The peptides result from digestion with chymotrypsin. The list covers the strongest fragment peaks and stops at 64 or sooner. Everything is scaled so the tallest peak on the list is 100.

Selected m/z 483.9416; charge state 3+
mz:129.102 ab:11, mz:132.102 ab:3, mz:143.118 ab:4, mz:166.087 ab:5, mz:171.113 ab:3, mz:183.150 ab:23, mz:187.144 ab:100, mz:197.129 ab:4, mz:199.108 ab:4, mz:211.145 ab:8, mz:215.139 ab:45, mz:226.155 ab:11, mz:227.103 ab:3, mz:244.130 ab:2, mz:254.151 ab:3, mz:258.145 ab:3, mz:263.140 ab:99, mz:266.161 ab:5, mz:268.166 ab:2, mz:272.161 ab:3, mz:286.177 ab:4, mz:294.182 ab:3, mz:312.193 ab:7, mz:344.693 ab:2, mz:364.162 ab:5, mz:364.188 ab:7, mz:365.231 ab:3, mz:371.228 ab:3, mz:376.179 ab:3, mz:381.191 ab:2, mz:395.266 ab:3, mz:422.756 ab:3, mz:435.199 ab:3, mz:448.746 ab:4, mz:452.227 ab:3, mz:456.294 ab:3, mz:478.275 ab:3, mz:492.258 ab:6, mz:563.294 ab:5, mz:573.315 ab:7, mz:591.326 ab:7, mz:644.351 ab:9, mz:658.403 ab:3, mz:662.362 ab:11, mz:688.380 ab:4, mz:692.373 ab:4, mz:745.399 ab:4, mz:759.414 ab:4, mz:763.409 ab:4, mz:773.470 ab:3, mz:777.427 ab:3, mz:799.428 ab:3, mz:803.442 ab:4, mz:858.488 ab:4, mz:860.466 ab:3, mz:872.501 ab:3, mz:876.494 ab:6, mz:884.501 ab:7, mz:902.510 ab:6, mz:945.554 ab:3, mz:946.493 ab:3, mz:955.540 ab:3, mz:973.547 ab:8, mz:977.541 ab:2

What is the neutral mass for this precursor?
(m/z − 1.00728) × 3 = 1448.803 Da.

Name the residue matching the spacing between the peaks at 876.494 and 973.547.
With a residue mass of 97.053, proline (P) matches the gap of 97.053.

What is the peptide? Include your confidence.
TLAPEHKVPITPF
Chance of being right: 99%
Alternative assignments: n/a

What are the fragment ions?
y1 at 166.087 | int. TP-CO at 171.113 | int. PI-CO at 183.150 | a2 at 187.144 | b2-H2O at 197.129 | int. TP at 199.108 | int. PI at 211.145 | b2 at 215.139 | int. PE at 227.103 | y2 at 263.140 | int. HK at 266.161 | b3-H2O at 268.166 | b3 at 286.177 | int. PIT-H2O at 294.182 | int. PIT at 312.193 | int. PEH at 364.162 | y3 at 364.188 | int. HKV at 365.231 | int. APEH at 435.199 | int. PEHK at 492.258 | int. PEHKV at 591.326 | int. PEHKVP at 688.380 | b7-H2O at 759.414 | b7 at 777.427 | b8-H2O at 858.488 | b8 at 876.494 | a9 at 945.554 | b9-H2O at 955.540 | b9 at 973.547

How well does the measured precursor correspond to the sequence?
The m/z should be 483.9415 in theory, so the error is +0.2 ppm.